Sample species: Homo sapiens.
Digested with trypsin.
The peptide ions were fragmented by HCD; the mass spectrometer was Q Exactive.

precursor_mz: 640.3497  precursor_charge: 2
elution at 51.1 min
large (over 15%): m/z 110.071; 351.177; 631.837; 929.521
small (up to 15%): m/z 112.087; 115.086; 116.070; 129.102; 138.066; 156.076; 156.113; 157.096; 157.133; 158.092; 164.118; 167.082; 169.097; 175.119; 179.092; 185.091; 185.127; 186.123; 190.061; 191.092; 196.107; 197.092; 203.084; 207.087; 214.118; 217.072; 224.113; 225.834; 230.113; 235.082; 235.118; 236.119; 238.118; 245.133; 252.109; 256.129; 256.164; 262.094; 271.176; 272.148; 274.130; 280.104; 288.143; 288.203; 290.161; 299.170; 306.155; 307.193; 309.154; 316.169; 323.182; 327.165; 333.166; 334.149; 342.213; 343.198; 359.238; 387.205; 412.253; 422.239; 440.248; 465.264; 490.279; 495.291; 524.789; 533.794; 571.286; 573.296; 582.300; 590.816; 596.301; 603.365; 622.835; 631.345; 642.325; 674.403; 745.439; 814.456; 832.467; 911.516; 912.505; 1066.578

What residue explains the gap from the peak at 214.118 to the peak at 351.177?
Spacing 137.059 -> histidine (H), residue mass 137.059.

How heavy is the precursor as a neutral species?
Mass (neutral) 1278.685 Da, computed as (m/z − 1.00728) × 2.

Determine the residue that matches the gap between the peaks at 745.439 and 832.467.
For a gap of 87.028, the match is serine (S), with residue mass 87.032.

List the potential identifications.
VNHPSAALMALR
Confidence: 99%

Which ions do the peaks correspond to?
110.071: imm(H)
112.087: imm(R-NH3)
157.096: int(PS-CO)
157.133: int(AL-CO)
158.092: y1-NH3
167.082: int(PS-H2O)
175.119: y1
185.091: int(PS)
185.127: int(AL)
186.123: a2
196.107: b2-H2O
197.092: b2-NH3
203.084: int(MA)
214.118: b2
224.113: int(NH-CO)
230.113: int(SAA)
235.118: int(HP)
238.118: int(PSA-H2O)
245.133: int(LM)
252.109: int(NH)
256.129: int(PSA)
256.164: int(AAL)
271.176: y2-NH3
288.203: y2
316.169: int(ALM)
323.182: a3
327.165: int(PSAA)
333.166: b3-H2O
334.149: b3-NH3
342.213: y3-NH3
343.198: int(SAAL)
351.177: b3
359.238: y3
387.205: int(AALM)
440.248: int(PSAAL)
465.264: y9++
490.279: y4
524.789: y10-H2O++
533.794: y10++
571.286: int(PSAALM)
582.300: y11-NH3++
590.816: y11++
603.365: y5
631.345: parent-H2O++
631.837: parent-NH3++
674.403: y6
745.439: y7
814.456: y8-H2O
832.467: y8
911.516: y9-H2O
929.521: y9
1066.578: y10

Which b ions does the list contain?
b2 and b3.

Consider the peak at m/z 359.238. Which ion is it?
m/z 359.238 is assigned as y3, that is, the last 3 residues (ALR), charge 1+.

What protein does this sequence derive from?
AT-rich interactive domain-containing protein 2 (ARID2, Q68CP9), residues 1734 to 1745.